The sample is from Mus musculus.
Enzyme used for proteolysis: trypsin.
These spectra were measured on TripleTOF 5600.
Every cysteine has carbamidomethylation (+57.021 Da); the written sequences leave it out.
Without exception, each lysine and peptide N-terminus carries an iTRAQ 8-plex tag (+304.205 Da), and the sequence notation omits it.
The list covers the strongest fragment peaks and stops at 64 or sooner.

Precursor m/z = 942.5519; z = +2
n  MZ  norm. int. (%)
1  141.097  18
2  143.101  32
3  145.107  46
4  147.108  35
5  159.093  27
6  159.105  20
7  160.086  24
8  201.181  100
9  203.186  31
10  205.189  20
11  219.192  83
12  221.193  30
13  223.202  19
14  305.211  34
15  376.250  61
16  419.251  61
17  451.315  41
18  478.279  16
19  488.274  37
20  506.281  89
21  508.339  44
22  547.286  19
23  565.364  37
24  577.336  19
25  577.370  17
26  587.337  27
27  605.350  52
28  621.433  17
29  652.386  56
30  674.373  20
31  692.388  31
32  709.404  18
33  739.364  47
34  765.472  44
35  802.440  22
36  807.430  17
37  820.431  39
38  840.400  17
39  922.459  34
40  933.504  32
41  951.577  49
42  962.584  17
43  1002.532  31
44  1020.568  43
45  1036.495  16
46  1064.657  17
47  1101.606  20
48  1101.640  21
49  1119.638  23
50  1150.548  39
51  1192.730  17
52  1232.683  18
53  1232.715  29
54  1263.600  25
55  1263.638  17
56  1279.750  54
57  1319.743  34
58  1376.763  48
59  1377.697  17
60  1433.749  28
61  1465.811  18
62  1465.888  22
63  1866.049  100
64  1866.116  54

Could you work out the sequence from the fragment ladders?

Since the precursor at m/z 942.5519 has charge 2+, its neutral mass is 1883.089 Da.

The y series is read from the C-terminus and starts from water plus a proton (19.018):
y1 451.315: +432.297 = K(+304.21)
y2 508.339: +57.024 = G
y3 565.364: +57.025 = G
y4 652.386: +87.022 = S
y5 765.472: +113.086 = L/I
y7 951.577: +186.105 = a gap that fits S + V (order open)
y8 1064.657: +113.080 = L/I
y9 1192.730: +128.073 = Q
y10 1279.750: +87.020 = S
From the last y ion to the whole peptide (MH+): 604.35 = a gap that fits H + Y, or N + W, after taking off the terminal +304.21 (order open)

The b ions, taken from the N-terminus, build up from a proton (1.007):
b1 419.251: +418.244 = N with the terminal +304.21
b2 506.281: +87.030 = S
b3 605.350: +99.069 = V
b4 692.388: +87.038 = S
b5 820.431: +128.043 = Q
b? 1232.715: +412.284 = an unassigned stretch
b? 1319.743: +87.028 = S
b? 1376.763: +57.020 = G
Interval from the last b ion to the full peptide (MH+ less H2O): 489.32 = a gap that fits G + K(+304.21) (order open)

Combined: NSVSQL[186.105 Da]LSGGK. These steps give only the mass of each gap. I and L are not distinguished.

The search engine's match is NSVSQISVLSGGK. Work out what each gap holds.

SV weighs 186.100, for the gap of 186.105.
Its calculated mass is 1883.094 Da, and the precursor gives 1883.089.

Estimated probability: 99%
Matched peaks: b2 at 506.281, b1 at 419.251, y4 at 652.386, y10 at 1279.750, b3 at 605.350, y7 at 951.577, b11 at 1376.763, y2 at 508.339, y5 at 765.472, b7 at 1020.568, y1 at 451.315, b5 at 820.431, b2-H2O at 488.274, y3 at 565.364, cleaved tag at 305.211, b10 at 1319.743, b4 at 692.388, b7-H2O at 1002.532, b9 at 1232.715, b3-H2O at 587.337, b8 at 1119.638, b5-H2O at 802.440, b8-H2O at 1101.606, b4-H2O at 674.373, a3 at 577.370, y8 at 1064.657, y9 at 1192.730